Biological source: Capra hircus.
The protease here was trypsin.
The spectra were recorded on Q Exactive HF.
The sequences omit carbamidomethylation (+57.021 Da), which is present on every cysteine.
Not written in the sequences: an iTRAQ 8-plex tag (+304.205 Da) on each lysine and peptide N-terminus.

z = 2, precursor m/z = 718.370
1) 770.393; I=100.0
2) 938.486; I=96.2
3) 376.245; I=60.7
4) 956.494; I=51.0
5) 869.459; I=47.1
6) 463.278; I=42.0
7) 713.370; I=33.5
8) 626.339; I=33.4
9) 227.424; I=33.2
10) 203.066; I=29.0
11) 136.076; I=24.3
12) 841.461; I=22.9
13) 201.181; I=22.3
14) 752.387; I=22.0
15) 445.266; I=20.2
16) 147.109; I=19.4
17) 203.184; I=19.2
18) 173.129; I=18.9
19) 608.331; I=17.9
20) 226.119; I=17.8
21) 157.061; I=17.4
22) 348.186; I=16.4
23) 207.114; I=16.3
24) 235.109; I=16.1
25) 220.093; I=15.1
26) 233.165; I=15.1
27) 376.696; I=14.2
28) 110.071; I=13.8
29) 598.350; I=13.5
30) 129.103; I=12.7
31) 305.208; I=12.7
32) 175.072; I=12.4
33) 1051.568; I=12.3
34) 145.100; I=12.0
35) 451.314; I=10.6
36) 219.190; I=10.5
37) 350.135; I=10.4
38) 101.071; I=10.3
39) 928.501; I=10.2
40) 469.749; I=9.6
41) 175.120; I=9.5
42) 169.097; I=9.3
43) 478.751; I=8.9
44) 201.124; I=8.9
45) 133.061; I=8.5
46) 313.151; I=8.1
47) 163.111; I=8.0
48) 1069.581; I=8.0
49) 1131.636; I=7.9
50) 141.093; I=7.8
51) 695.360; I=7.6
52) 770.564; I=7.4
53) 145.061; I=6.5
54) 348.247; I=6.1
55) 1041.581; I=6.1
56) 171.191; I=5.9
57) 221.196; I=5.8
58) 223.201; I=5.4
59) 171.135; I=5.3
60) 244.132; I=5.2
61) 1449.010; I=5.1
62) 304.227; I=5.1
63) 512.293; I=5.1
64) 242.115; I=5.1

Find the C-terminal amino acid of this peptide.
N, asparagine.

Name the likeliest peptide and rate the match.
- ASYSGVSLFSN	very strong

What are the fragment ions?
y1	133.061
immonium Y	136.076
int SG	145.061
y2-NH3	203.066
y2	220.093
intact tag	305.208
int SLF	348.186
a1	348.247
y3-NH3	350.135
b1	376.245
b2-H2O	445.266
b2	463.278
a3	598.350
b3-H2O	608.331
b3	626.339
b4-H2O	695.360
b4	713.370
b5-H2O	752.387
b5	770.393
a6	841.461
b6	869.459
a7	928.501
b7-H2O	938.486
b7	956.494
a8	1041.581
b8-H2O	1051.568
b8	1069.581

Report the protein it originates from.
Decorin (DCN, A0A452F311), residues 323 to 333.

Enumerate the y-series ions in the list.
y1 and y2.